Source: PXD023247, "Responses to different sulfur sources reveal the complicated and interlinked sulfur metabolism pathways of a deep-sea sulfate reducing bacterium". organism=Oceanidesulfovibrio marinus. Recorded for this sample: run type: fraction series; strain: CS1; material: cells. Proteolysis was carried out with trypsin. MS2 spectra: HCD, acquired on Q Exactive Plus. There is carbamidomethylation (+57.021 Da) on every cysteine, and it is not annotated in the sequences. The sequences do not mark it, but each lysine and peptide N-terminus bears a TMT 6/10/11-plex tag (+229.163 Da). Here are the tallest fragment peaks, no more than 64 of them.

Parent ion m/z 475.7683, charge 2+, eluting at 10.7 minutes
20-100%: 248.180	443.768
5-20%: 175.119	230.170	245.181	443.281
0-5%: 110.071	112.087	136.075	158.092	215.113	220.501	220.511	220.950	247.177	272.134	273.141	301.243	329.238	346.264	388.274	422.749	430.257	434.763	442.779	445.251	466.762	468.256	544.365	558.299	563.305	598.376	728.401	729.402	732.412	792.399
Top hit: VSM(ox)VGGR
Certainty: 90%
Modified residues: oxidation on M3 | Calculated mass: 949.5218 Da | Mass error: +0.3 ppm | Share of listed intensity explained: 64% | Backbone bonds with an ion: 3 of 6 | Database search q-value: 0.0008 | From protein: Elongation factor G (fusA, A0A6P1ZMF2) | Protein positions: 319-325 | Observed mass: 949.522 Da
Fragment assignments: Imm-R-NH3 112.087 | y_1-NH3 158.092 | y_1 175.119 | y_2-NH3 215.113 | tag ion 230.170 | y_3-NH3 272.134 | a_1 301.243 | b_1 329.238 | a_2 388.274 | parent-CH4SO++ 443.768 | parent-H2O++ 466.762 | y_6-CH4SO 558.299 | b_3 563.305 | b_4-CH4SO 598.376